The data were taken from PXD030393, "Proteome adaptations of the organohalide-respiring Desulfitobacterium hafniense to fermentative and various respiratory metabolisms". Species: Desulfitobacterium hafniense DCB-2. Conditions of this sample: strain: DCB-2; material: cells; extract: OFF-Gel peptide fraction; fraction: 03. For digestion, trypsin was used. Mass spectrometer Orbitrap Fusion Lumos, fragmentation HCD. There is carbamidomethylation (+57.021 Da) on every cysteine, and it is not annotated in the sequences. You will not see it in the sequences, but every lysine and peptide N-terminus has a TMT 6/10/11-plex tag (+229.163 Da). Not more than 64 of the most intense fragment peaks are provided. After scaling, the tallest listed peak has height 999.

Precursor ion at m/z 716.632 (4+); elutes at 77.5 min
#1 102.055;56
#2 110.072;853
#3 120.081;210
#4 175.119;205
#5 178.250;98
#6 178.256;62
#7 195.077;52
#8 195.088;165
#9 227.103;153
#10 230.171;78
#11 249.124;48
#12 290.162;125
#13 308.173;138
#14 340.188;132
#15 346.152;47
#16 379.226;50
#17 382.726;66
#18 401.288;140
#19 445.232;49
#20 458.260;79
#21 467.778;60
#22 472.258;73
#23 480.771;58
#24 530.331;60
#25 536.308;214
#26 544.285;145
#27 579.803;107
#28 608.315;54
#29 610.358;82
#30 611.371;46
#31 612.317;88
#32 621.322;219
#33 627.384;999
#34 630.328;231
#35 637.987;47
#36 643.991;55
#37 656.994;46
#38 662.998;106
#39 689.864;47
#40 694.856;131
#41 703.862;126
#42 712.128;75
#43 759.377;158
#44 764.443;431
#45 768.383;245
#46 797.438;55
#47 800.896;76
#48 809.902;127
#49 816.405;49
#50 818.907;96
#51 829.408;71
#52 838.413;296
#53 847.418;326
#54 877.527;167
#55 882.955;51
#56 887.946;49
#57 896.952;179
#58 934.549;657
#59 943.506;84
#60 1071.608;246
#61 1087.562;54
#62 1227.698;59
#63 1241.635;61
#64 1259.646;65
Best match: unassigned
Neutral mass: 2862.499 Da